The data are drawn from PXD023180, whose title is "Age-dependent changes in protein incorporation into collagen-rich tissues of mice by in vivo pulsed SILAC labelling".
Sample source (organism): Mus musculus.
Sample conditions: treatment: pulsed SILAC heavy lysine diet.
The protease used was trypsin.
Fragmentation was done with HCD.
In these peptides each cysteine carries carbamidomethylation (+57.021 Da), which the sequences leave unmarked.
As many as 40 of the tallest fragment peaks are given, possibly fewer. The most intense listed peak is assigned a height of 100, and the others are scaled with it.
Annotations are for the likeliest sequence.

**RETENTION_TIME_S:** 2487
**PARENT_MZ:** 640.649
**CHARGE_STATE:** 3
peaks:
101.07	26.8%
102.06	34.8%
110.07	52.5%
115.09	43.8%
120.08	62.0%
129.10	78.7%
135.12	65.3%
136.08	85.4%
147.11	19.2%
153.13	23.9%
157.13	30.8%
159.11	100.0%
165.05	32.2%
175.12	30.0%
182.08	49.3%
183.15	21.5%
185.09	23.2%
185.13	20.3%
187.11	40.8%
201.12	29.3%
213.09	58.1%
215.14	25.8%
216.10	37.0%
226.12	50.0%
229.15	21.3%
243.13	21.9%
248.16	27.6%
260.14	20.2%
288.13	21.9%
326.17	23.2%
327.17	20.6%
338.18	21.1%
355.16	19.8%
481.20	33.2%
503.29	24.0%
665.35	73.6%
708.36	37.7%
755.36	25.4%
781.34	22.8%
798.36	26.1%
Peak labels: 147.11 is y(1); 248.16 is y(2); 798.36 is y(6); 708.36 is b(6); 129.10 is y(1)-H2O; 781.34 is y(6)-NH3; 226.12 is b(2)-H2O; 102.06 is imm. E; 136.08 is imm. Y
Potential peptides:
- DKYTTVLETADYDR[Deamidated]TK - 0.40
Observed mass: 1918.925 Da